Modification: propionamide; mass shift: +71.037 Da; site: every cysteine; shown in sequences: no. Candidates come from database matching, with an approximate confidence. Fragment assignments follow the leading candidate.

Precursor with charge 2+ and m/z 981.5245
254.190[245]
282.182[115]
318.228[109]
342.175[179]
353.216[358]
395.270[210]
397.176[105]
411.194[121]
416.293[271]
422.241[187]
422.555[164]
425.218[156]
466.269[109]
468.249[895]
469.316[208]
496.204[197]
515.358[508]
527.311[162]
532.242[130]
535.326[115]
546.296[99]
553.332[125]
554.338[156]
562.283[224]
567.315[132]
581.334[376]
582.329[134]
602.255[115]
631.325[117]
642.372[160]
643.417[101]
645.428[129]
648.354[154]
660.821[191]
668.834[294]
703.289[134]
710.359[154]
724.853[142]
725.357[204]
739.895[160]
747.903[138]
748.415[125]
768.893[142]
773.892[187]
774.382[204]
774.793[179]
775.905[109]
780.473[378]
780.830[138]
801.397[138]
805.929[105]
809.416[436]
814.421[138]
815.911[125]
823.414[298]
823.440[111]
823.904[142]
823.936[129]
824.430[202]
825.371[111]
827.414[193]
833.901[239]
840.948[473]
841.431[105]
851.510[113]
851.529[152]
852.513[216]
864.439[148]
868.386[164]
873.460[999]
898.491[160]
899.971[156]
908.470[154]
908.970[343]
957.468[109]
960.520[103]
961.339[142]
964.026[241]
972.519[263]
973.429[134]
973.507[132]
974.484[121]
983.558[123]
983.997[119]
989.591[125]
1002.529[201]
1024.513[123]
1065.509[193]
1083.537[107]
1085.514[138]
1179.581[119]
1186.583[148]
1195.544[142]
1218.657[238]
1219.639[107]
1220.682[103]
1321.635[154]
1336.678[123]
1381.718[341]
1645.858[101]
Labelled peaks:
y4	416.293
y5	515.358
y6	643.417
y7	780.473
y8	851.510
y11	1218.657
y12	1381.718
y13++	747.903
y15++	840.948
b3	282.182
b4	353.216
b5	468.249
b6	581.334
b9	974.484
b14++	773.892
b15	1645.858
b15++	823.414
b17++	908.470
b8-H2O	827.414
b15-H2O++	814.421
b16-NH3++	864.439
b17-NH3++	899.971
a3	254.190
a6	553.332
precursor-H2O++	972.519
Call: PALADIYTEHAHQVVVAK [99%]
Mods: none
Elemental formula: C89H140N24O26
Monoisotopic mass: 1961.0371 Da
Precursor error: -1.3 ppm
Cleavages seen: 13 of 17
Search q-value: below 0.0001
Protein: WD repeat-containing protein 1 (WDR1, O75083)
Residues: 48-65
Organism: Homo sapiens
Observed mass: 1961.034 Da

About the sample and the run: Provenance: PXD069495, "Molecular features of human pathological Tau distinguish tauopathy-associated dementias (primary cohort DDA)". Sample organism: Homo sapiens. Sample conditions: material: cerebral cortex; clinical group: chronic traumatic encephalopathy; extract: sarkosyl-insoluble fraction. The peptides result from digestion with trypsin. Instrument for these spectra: timsTOF Pro.